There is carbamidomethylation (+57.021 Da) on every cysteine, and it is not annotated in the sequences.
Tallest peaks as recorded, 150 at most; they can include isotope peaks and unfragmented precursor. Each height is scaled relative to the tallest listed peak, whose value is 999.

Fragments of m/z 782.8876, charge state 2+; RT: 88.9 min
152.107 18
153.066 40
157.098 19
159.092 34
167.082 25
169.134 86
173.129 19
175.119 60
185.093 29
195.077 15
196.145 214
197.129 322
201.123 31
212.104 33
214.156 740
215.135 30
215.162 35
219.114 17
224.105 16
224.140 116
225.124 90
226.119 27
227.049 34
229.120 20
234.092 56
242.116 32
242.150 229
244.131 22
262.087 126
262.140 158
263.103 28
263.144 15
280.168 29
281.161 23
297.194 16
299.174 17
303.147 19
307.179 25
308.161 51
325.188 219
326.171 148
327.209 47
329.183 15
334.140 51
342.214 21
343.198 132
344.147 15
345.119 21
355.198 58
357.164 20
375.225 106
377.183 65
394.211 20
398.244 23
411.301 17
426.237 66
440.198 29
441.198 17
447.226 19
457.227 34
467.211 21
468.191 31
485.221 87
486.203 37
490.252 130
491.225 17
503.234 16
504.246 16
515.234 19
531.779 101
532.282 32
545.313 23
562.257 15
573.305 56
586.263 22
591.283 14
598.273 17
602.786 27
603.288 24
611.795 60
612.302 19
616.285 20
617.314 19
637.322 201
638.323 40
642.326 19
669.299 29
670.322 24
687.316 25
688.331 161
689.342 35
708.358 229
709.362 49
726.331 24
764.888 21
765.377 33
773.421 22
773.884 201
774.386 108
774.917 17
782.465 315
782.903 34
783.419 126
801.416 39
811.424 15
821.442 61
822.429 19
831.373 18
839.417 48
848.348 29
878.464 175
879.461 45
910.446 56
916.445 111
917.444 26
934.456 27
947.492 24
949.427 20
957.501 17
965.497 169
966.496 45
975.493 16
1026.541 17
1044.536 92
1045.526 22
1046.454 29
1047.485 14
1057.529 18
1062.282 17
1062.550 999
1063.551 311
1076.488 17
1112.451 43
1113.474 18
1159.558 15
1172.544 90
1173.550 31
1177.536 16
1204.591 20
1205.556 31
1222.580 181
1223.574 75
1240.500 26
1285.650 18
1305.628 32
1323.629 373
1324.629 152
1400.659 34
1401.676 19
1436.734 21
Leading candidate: QITCPSGLAFDLDK
Estimated confidence: 0.99
Mods: only the fixed ones
Error: +0.2 ppm
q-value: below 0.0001
Protein's organism: Bombyx mori
Measured neutral mass: 1563.761 Da
Order not fixed by the main ion series: Q1-I2, D13-K14
Annotated peaks: 157.098 is int. PS-CO; 167.082 is int. PS-H2O; 185.093 is int. PS; 201.123 is int. DL-CO; 214.156 is a2; 219.114 is int. AF; 224.105 is int. PSG-H2O; 224.140 is b2-H2O; 225.124 is b2-NH3; 229.120 is int. DL; 234.092 is int. TC-CO; 242.116 is int. PSG; 242.150 is b2; 244.131 is y2-H2O; 262.087 is int. TC; 262.140 is y2; 263.103 is int. FD; 263.144 is y2 iso1; 325.188 is b3-H2O; 326.171 is b3-NH3; 329.183 is int. SGLA; 334.140 is int. AFD; 343.198 is b3; 344.147 is int. DLD; 355.198 is int. PSGL; 375.225 is y3; 426.237 is int. PSGLA; 447.226 is int. LAFD; 485.221 is b4-H2O; 486.203 is b4-NH3; 490.252 is y4; 503.234 is b4; 531.779 is y10²⁺; 532.282 is y10²⁺ iso1; 573.305 is int. PSGLAF; 602.786 is y11-H2O²⁺; 603.288 is y11-H2O²⁺ iso1; 611.795 is y11²⁺; 612.302 is y11²⁺ iso1; 637.322 is y5; 638.323 is y5 iso1; 669.299 is b6-H2O; 687.316 is b6; 708.358 is y6; 709.362 is y6 iso1; 726.331 is b7-H2O; 773.884 is precursor-H2O²⁺; 774.386 is precursor-H2O²⁺ iso1; 821.442 is y7; 839.417 is b8-H2O; 878.464 is y8; 879.461 is y8 iso1; 910.446 is b9-H2O; 947.492 is y9-H2O; 965.497 is y9; 966.496 is y9 iso1; 1044.536 is y10-H2O; 1045.526 is y10-NH3; 1062.550 is y10; 1063.551 is y10 iso1; 1172.544 is b11-H2O; 1173.550 is b11-H2O iso1; 1205.556 is y11-NH3; 1222.580 is y11; 1223.574 is y11 iso1; 1305.628 is y12-H2O; 1323.629 is y12; 1324.629 is y12 iso1; 1400.659 is b13-H2O

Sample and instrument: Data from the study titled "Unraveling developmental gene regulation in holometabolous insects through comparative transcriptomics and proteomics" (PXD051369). The analysed material came from Bombyx mori. Sample details: material: whole animal; time: pupa, day 3 post-pupation; stage: pupa. The sample was digested using trypsin. The mass spectrometer used was Orbitrap Exploris 480, with HCD as the fragmentation method.